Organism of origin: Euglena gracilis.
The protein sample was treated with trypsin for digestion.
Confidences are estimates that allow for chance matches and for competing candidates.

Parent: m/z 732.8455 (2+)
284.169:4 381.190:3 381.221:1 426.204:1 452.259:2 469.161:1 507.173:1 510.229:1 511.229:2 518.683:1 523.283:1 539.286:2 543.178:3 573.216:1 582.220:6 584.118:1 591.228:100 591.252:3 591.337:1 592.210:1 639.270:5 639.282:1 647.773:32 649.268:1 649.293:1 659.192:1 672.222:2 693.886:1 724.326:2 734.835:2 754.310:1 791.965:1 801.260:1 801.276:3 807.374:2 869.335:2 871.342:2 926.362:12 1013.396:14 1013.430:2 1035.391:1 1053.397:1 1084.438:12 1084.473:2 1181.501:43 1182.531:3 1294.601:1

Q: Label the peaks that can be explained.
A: {"y3 +YAK": 381.221, "y5 +EE": 639.282, "y6 +D": 754.310, "y7 +D": 869.335, "y8 +G": 926.362, "y9 +S": 1013.396, "y10 +A": 1084.438, "y11 +P": 1181.501, "y11²⁺": 591.252, "y12 +L": 1294.601, "y12²⁺": 647.773, "b11": 1084.473, "y11-H2O²⁺": 582.220, "y12-NH3²⁺": 639.270, "p-NH3²⁺": 724.326}

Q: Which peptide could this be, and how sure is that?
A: VALPASGDDEEYAK
Conf.: firm, 99%

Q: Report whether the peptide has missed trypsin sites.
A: It has none.

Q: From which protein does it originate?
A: Oxygen-evolving enhancer protein 1, chloroplastic (PSBO, P46483), residues 262 to 275.